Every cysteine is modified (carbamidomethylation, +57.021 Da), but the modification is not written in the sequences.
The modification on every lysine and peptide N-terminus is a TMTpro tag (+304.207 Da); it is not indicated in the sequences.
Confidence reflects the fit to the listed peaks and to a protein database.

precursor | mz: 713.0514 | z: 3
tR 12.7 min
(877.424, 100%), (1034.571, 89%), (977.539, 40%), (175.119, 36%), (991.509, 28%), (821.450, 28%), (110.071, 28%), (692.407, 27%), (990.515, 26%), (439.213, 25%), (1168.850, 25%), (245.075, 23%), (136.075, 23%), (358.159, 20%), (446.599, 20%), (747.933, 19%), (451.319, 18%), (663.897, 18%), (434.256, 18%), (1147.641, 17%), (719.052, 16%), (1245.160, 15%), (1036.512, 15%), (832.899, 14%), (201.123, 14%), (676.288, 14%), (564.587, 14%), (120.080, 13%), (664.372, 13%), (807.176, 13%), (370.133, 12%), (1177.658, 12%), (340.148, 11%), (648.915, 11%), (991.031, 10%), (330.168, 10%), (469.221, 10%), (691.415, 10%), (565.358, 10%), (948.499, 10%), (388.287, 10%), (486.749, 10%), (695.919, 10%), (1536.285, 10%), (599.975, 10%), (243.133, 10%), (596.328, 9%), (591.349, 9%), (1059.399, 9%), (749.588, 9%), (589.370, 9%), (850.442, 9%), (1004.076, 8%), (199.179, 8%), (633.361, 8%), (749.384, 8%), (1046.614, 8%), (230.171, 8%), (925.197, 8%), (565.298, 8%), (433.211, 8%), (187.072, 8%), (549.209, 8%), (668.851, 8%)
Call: EQADELLGGVEGAYILR
Posterior probability: 99%
Alternatives: none close
Mods: only the fixed ones
Chemical formula: C88[13C]7H154N22[15N]2O31
Matched intensity: 41%
Cleavages seen: 9 of 16
From protein: Beta-chimaerin (CHN2, P52757)
Protein positions: 67-83
Species: Homo sapiens
Precursor neutral mass: 2136.132 Da
Residues whose order the peaks leave open: Q2-A3, D4-E5, G9-V10, G12-L16
Assignments: 136.075 imm. Y | 175.119 y1 | 340.148 int. DEL-H2O | 358.159 int. DEL | 434.256 b1 | 633.361 b3 | 692.407 y6 | 821.450 y7 | 877.424 b5 | 977.539 y9 | 990.515 b6 | 1034.571 y10 | 1147.641 y11

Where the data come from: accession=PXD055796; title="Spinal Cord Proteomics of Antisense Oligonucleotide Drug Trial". Sample species: Homo sapiens. Sample conditions: run type: fraction series; material: spinal cord tissue; extract: high-pH reversed-phase peptide fraction; fraction: 60. Proteins were subjected to digestion with trypsin. Acquisition details: instrument Orbitrap Astral, fragmentation HCD.